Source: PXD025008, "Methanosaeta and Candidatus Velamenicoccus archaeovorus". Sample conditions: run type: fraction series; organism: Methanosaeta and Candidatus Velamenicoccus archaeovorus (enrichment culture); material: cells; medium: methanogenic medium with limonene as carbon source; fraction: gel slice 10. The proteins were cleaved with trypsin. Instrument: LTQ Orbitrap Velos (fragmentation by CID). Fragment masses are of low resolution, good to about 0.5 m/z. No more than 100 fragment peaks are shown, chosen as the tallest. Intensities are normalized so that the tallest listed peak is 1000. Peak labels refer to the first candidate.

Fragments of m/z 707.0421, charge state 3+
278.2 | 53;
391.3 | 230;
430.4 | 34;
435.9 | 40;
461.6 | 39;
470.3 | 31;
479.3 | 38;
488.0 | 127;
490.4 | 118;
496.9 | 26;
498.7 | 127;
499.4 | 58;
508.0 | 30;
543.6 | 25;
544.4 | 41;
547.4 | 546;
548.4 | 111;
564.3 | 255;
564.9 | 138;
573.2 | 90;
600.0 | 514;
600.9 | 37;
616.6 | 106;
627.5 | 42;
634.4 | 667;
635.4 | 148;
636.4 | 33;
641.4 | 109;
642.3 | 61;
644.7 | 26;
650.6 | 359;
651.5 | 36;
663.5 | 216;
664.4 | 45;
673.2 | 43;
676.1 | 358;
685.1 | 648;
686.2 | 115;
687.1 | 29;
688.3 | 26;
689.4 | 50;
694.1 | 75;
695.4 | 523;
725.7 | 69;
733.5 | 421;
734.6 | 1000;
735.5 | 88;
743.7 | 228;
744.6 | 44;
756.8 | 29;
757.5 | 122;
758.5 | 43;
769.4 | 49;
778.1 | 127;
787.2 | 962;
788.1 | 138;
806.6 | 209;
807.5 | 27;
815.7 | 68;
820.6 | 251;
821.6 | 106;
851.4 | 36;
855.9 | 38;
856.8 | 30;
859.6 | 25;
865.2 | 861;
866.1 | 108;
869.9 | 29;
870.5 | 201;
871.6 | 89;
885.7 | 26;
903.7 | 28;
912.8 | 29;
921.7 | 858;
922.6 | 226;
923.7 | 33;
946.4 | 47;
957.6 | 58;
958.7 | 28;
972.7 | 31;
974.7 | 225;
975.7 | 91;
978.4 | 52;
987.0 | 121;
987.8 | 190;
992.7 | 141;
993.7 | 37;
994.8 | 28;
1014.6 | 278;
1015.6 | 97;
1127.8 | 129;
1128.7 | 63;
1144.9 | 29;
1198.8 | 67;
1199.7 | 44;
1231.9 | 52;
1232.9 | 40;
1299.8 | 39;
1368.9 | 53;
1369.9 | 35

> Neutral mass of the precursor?
Multiplying (m/z − 1.00728) by 3 gives a neutral mass of 2118.104 Da.

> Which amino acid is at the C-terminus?
The residue is lysine (K).

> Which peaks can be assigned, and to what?
278.2 (y2) | 391.3 (y3) | 490.4 (y4) | 547.4 (y5) | 634.4 (y6) | 733.5 (y7) | 820.6 (y8) | 992.7 (y10) | 496.9 (y10^2+) | 757.5 (b7) | 870.5 (b8) | 957.6 (b9) | 1014.6 (b10) | 508.0 (b10^2+) | 1127.8 (b11) | 564.3 (b11^2+) | 1198.8 (b12) | 600.0 (b12^2+) | 1299.8 (b13) | 650.6 (b13^2+) | 694.1 (b14^2+) | 743.7 (b15^2+) | 787.2 (b16^2+) | 865.2 (b18^2+) | 987.0 (b20^2+) | 974.7 (y10-H2O) | 488.0 (y10-H2O^2+) | 616.6 (y13-H2O^2+) | 641.4 (b13-H2O^2+) | 685.1 (b14-H2O^2+) | 734.6 (b15-H2O^2+) | 778.1 (b16-H2O^2+) | 806.6 (b17-H2O^2+) | 921.7 (y9 or b19^2+) | 548.4 (y5 M+1) | 635.4 (y6 M+1) | 758.5 (b7 M+1) | 821.6 (y8 M+1) | 871.6 (b8 M+1) | 958.7 (b9 M+1) | 975.7 (y10-H2O M+1) | 993.7 (y10 M+1) | 1015.6 (b10 M+1) | 1128.7 (b11 M+1) | 1199.7 (b12 M+1)

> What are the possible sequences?
IPETMNAISGLATSVSGVLMK
Confidence in the match: almost certain

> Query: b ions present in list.
b7, b8, b9, b10, b11, b12, b13, b14, b15, b16, b18 and b20.

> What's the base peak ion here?
Peak at m/z 734.6, assigned b15-H2O^2+: the first 15 residues (IPETMNAISGLATSV), charge 2+ after loss of water.

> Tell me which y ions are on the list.
y2, y3, y4, y5, y6, y7, y8 and y10.

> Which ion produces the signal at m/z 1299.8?
m/z 1299.8 = b13; the first 13 residues (IPETMNAISGLAT), charge 1+.